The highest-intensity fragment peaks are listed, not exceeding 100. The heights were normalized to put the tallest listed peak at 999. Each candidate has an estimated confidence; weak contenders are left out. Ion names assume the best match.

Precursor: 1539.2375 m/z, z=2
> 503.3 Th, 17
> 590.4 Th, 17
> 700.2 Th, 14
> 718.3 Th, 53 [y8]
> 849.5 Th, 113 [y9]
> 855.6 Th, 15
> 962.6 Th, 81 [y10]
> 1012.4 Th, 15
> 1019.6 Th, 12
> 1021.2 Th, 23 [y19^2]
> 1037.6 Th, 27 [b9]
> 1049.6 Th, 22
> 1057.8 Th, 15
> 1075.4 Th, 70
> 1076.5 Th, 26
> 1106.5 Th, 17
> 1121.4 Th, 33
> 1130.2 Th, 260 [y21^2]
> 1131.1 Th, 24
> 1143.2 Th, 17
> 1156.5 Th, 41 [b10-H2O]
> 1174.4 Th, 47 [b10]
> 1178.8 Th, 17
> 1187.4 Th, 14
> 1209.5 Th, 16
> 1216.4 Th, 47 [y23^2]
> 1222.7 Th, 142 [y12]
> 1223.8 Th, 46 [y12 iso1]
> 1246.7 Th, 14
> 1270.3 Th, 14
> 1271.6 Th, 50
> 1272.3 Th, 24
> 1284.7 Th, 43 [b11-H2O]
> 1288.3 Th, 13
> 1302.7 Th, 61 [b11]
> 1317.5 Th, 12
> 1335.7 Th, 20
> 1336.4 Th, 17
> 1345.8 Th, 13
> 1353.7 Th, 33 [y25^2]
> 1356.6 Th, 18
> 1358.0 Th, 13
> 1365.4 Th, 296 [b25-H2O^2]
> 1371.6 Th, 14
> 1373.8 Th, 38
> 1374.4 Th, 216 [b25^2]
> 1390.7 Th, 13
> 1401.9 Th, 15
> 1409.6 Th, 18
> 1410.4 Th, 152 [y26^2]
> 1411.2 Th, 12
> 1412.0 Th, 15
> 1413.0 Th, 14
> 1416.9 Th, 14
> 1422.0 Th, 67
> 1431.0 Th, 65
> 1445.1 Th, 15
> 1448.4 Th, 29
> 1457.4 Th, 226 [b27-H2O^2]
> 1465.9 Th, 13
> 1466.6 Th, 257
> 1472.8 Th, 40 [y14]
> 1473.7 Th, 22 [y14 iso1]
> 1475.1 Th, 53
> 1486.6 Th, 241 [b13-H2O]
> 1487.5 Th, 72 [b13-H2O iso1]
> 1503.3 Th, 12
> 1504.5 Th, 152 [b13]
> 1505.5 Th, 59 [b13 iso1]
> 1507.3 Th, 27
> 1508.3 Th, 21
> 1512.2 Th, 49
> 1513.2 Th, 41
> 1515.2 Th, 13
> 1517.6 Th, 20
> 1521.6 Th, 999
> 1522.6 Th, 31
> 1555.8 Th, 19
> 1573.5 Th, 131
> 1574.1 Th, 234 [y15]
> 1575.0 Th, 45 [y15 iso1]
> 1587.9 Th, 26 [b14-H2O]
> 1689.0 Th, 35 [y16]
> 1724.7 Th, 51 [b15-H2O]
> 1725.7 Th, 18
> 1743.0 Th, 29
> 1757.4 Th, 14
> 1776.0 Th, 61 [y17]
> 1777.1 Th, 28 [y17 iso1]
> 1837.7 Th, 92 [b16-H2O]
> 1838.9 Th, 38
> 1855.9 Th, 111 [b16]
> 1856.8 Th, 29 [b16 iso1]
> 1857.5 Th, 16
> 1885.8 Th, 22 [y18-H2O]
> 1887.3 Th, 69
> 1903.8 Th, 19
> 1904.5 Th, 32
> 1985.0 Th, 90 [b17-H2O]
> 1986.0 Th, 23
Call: EELFQGDAFHQSDTHIFIIMGASGDLAK
Posterior probability: 99%
Other contenders: none
Mods: none
Molecular formula: C137H205N35O44S
Mass error: +0.1 ppm
Cleavages seen: 15 of 27
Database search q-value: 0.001
Source protein: Glucose-6-phosphate 1-dehydrogenase (G6PD, P11413)
Position in protein: 18-45
Observed mass: 3076.460 Da

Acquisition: Species of origin: Homo sapiens. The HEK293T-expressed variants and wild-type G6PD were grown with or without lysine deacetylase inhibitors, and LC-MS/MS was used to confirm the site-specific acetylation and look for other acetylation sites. Recorded for this sample: strain: HEK293T; material: Flag-immunopurified G6PD from cells; genotype: G6PD site-specific acetyl-lysine K89; extract: in-gel trypsin digest of G6PD band. Proteins were proteolysed with trypsin. MS instrument: LTQ Orbitrap | fragmentation: CID. Fragment tolerance: 0.5 m/z.